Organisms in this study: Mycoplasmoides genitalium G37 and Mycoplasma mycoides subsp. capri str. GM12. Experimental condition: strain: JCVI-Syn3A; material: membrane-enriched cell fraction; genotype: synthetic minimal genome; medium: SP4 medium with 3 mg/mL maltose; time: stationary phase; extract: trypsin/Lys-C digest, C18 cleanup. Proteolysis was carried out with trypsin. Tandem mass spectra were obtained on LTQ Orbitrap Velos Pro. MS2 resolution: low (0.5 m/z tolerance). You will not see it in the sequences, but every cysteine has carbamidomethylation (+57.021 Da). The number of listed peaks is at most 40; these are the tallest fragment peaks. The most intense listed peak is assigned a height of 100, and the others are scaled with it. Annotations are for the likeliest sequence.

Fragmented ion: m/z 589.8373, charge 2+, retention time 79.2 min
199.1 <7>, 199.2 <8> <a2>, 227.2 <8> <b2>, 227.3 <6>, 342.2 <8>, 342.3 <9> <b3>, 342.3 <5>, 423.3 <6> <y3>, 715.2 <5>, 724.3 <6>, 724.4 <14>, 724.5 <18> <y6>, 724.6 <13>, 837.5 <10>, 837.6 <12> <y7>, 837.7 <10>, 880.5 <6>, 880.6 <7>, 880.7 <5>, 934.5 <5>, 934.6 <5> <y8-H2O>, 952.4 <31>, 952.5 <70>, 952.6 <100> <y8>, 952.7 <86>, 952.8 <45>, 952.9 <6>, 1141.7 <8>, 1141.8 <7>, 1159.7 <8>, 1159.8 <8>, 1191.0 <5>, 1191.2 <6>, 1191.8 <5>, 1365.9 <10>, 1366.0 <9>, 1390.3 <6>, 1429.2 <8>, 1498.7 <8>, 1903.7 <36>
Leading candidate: LIDLETAYLK 70%
Precursor neutral mass: 1177.660 Da